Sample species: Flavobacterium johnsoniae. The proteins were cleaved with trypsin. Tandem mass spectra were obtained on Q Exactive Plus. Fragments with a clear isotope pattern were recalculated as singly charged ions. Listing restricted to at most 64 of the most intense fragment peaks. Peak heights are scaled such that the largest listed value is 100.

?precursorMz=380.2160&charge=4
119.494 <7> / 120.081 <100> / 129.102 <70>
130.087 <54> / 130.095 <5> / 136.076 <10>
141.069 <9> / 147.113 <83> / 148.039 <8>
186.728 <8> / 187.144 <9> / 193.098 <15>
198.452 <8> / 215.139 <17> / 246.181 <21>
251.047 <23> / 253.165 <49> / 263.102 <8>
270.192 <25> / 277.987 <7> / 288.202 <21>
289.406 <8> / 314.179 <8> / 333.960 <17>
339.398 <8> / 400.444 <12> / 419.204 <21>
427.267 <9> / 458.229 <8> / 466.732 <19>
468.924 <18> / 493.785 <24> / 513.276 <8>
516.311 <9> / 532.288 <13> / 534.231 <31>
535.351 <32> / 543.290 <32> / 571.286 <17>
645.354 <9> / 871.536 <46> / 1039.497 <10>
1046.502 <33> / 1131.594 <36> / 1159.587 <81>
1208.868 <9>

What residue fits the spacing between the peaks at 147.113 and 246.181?
Measured gap 99.068 versus residue mass 99.068: a match to valine (V).

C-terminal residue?
Lysine (K).

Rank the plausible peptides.
IRFDDERLNLVK
Probability: 99%

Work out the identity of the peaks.
F immonium (120.081), y1+ (147.113), b9+ (1159.587), y1-H2O+ (129.102), y1-NH3+ (130.087), b2-NH3+ (253.165), y7+ (871.536), a9+ (1131.594), internal RFDD (534.231), b2+ (270.192), y8++ (493.785), y2+ (246.181), internal RFD (419.204), b7++ (466.732), y11+++ (468.924), b9-H2O++ (571.286), b4+ (532.288), y7-H2O++ (427.267), internal FD (263.102), internal ERLN (513.276)

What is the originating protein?
DUF3298 domain-containing protein (SAMN05444388_101312, A0A1M5G9Z6), residues 126 to 137.

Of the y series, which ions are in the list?
y1, y2, y7, y8 and y11.